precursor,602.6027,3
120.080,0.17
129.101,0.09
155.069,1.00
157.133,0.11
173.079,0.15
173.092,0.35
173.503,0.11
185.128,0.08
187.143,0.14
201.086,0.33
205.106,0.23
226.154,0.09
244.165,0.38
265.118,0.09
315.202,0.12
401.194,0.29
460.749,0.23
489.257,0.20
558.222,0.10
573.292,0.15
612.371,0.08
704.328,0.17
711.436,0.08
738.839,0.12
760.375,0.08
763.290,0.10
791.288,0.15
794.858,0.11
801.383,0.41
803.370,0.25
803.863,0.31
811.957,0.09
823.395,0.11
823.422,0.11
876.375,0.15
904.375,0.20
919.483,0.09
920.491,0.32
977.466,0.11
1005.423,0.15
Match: AEEYEFLTPMEEAPK with a sodium ion in place of a proton (+21.982 Da) (unlocalised)
How sure: 90%
Protein match: Rho GDP-dissociation inhibitor 1 (Arhgdia, Q99PT1) | Residues: 153-167 | Taxon: Mus musculus | Precursor neutral mass: 1804.786 Da
Ion assignments: {"Imm-F": 120.080, "y_1-H2O": 129.101, "a_2": 173.092, "b_2": 201.086, "y_2-H2O": 226.154, "y_2": 244.165, "y_3": 315.202, "y_7++": 401.194, "int(PMEEA)": 558.222, "y_5": 573.292, "y_6": 704.328, "y_12++": 738.839, "a_6": 763.290, "b_6": 791.288, "y_13-NH3++": 794.858, "y_7": 801.383, "y_13++": 803.370, "a_7": 876.375, "b_7": 904.375, "b_8": 1005.423}

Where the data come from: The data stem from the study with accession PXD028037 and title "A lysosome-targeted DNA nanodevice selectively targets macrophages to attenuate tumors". The sample is from Mus musculus. Cells lysed in 4% sodium deoxycholate, reduced with DTT, alkylated with iodoacetamide, trypsin digested overnight, SDC removed by TFA precipitation, desalted on Oasis HLB µElution plate; LC-MS/MS on Orbitrap Fusion Lumos. enzyme=trypsin. Spectra were recorded on Orbitrap Fusion Lumos using HCD fragmentation.